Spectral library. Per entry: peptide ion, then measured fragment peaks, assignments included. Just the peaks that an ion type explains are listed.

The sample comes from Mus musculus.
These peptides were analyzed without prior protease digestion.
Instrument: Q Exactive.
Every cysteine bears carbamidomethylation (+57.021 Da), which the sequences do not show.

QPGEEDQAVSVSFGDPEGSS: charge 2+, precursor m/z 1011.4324
187.071	6	internal GE
199.108	8	internal PE-CO
227.103	27	internal PE
232.092	2	y(3)-H2O
284.124	17	internal PGE
316.115	2	internal GEE
371.155	15	internal PEGS
379.145	2	y(4)
395.156	4	b(4)-NH3
399.150	4	internal GDPE
407.154	6	internal SFGD
413.167	4	internal PGEE
458.189	13	y(5)-H2O
476.199	100	y(5)
524.200	10	b(5)-NH3
528.193	6	internal PGEED
591.222	6	y(6)
630.237	5	y(7)-H2O
638.240	6	b(6)-H2O
639.232	3	b(6)-NH3
648.245	10	y(7)
656.250	6	b(6)
767.286	7	b(7)-NH3
777.306	8	y(8)-H2O
784.308	4	b(7)
795.313	9	y(8)
827.351	4	a(8)
837.329	2	b(8)-H2O
838.321	43	b(8)-NH3
855.340	7	b(8)
864.334	3	y(9)-H2O
882.347	30	y(9)
936.400	8	b(9)-H2O
937.388	8	b(9)-NH3
954.416	22	b(9)
1023.422	10	b(10)-H2O
1041.444	4	b(10)
1068.436	9	y(11)
1122.503	9	b(11)-H2O
1140.503	9	b(11)
1227.533	3	b(12)
1546.643	2	b(15)
1547.657	4	b(15) iso1
ID confidence: almost certain